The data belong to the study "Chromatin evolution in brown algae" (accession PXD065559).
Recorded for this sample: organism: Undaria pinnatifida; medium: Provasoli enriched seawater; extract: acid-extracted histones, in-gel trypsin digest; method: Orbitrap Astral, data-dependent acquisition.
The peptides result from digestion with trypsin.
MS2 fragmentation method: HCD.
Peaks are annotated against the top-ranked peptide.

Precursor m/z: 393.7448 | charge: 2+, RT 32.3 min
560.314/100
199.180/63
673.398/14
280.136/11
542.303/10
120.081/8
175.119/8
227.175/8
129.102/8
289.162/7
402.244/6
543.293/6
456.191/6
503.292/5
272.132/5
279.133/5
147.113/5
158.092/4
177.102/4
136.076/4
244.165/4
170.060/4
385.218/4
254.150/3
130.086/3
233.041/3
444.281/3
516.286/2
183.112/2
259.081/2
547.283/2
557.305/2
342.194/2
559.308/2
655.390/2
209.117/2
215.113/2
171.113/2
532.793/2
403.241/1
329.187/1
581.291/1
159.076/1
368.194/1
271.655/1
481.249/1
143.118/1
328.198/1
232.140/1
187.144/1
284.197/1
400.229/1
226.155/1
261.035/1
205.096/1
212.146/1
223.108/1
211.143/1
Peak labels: 175.119 y1 +R; 232.140 y2 +G; 289.162 y3 +G; 402.244 y4 +L; 503.292 y5 +T; 560.314 y6 +G; 673.398 y7 +I; 227.175 b2 +LI; 284.197 b3 +G; 158.092 y1-17; 215.113 y2-17; 272.132 y3-17; 385.218 y4-17; 542.303 y6-18; 543.293 y6-17; 271.655 y6-18^2+; 655.390 y7-18; 328.198 y7-18^2+; 199.180 a2; 143.118 int IG-28; 159.076 int GT; 171.113 int IG
Hits:
#1 LIGTLGGR: 99%
Modified residues: none; Chemical formula: C34H63N11O10; Calculated mass: 785.4759 Da; Bonds covered: 7 of 7; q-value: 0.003